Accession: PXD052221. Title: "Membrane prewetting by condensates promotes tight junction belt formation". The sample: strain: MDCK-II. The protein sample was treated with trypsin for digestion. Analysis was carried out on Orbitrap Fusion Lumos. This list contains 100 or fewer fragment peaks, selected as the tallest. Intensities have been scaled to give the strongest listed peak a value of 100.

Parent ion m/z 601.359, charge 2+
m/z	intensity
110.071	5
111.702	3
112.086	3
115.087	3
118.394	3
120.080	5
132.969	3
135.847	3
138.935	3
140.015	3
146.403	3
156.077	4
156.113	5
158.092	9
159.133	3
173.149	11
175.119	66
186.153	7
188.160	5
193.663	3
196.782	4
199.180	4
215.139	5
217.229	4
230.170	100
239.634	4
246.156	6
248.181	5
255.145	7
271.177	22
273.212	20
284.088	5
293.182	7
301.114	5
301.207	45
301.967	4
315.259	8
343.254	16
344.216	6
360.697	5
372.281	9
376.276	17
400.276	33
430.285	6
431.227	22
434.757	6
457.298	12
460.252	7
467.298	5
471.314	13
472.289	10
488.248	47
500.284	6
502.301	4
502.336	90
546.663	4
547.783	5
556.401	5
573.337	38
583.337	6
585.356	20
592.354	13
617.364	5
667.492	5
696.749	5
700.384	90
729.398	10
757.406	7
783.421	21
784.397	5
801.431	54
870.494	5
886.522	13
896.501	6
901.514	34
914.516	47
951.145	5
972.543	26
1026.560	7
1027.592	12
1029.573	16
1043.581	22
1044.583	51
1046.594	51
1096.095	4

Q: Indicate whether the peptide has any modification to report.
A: Yes, the peptide bears a TMT 6/10/11-plex tag on the N-terminus.

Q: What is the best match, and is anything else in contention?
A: {"(tmt)-AVGQDTLLR": "99%"}

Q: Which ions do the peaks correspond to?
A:
imm(R-NH3)	112.086
y1-NH3	158.092
y1	175.119
internal TL	215.139
whole tag	230.170
y2-NH3	271.177
a1	273.212
internal GQD	301.114
b1	301.207
a2	372.281
b2	400.276
b3	457.298
y4	502.336
b4	585.356
p-H2O(2+)	592.354
y5	617.364
b5	700.384
b6-H2O	783.421
b6	801.431
a7	886.522
b7-H2O	896.501
y8	901.514
b7	914.516
b8	1027.592

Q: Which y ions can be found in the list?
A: y1, y4, y5 and y8.

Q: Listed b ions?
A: b1, b2, b3, b4, b5, b6, b7 and b8.

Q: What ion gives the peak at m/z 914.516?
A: m/z 914.516 = b7; the first 7 residues (AVGQDTL), charge 1+.